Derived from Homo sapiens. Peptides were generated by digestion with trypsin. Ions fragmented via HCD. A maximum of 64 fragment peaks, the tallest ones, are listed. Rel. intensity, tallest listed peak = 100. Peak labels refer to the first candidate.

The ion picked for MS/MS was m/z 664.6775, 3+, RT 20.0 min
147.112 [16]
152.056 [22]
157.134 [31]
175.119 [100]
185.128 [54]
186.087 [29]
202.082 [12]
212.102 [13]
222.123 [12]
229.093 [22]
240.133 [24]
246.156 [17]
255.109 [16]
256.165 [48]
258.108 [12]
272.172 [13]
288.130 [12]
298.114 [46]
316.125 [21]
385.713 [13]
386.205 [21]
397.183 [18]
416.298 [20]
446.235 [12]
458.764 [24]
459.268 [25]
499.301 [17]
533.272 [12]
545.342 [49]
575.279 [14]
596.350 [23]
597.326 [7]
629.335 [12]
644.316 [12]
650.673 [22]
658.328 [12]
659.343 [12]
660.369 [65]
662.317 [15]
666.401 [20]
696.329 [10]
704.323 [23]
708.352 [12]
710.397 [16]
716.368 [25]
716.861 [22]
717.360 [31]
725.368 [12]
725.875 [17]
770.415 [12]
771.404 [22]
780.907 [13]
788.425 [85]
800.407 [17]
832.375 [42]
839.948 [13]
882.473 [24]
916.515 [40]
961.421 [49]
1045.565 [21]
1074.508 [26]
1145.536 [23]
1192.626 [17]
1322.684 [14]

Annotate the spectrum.
y1 +R	175.12
y3 +LK	416.30
y4 +E	545.34
y5 +D	660.37
y6 +Q	788.43
y7 +K	916.52
y7++	458.76
y8 +E	1045.57
y9 +F	1192.63
y11++ +QE	725.37
y14++ +SVK	882.47
b2 +(+43.01)-AN	229.09
b3 +S	316.13
y6-H2O	770.42
y6-NH3	771.40
y6-H2O++	385.71
y6-NH3++	386.21
y11-H2O++	716.37
y11-NH3++	716.86
y12-NH3++	780.91
b3-H2O	298.11
b4-H2O	397.18
a3	288.13
int(NS)	202.08
int(QE)	258.11
int(KQEF)	533.27
y7++ iso1	459.27
y11-NH3++ iso1	717.36
y11++ iso1	725.88

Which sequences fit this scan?
(+43.01)-ANSVKQEFEKQDELKR
Confidence: almost certain, 99%

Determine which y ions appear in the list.
y1, y3, y4, y5, y6, y7, y8, y9, y11 and y14.

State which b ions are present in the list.
b2 and b3.

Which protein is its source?
Cullin-associated NEDD8-dissociated protein 1 (CAND1, Q86VP6), residues 1159 to 1174.

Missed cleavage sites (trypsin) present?
Cleavage was missed after K5, K10 and K15, for a total of 3.